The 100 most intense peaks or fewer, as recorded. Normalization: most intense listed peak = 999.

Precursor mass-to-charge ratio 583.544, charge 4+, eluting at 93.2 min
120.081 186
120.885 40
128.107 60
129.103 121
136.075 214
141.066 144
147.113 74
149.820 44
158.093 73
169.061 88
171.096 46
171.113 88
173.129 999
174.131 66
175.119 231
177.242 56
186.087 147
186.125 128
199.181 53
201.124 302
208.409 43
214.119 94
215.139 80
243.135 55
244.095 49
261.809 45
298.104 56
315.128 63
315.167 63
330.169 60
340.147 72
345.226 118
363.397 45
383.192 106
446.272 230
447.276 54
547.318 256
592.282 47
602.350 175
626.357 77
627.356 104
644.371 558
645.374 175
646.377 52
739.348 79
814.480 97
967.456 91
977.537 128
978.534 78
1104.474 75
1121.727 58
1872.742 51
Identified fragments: 175.12 y1, 345.23 y3, 446.27 y4, 547.32 y5, 644.37 y6, 814.48 y8, 977.54 y9, 186.09 b2, 315.13 b3, 1104.47 b10, 626.36 y6-18, 169.06 b2-17, 298.10 b3-17, 158.09 a2, 171.11 GI internal, 215.14 EL-28 internal, 243.14 EL internal, 136.08 immonium Y, 447.28 y4 isotope, 645.37 y6 isotope, 646.38 y6 2nd isotope, 978.53 y9 isotope
Match: ANELMAHSYSHLYGIPTTGLR
Reliability: very strong, 99%
Elemental formula: C103H159N29O31S
Theoretical neutral mass: 2330.1478 Da
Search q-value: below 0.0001
Protein match: Nucleotide sugar epimerase (wbnF, B4F144)
Residues: 158-178
Organism: Proteus mirabilis

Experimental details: Species listed for the study: Candida albicans and Proteus mirabilis HI4320. The sample: strain: HI4320; medium: KBM cell culture medium; treatment: none (unconditioned medium); time: 5 h. The sample was digested using trypsin. The measurements were made on Q Exactive HF.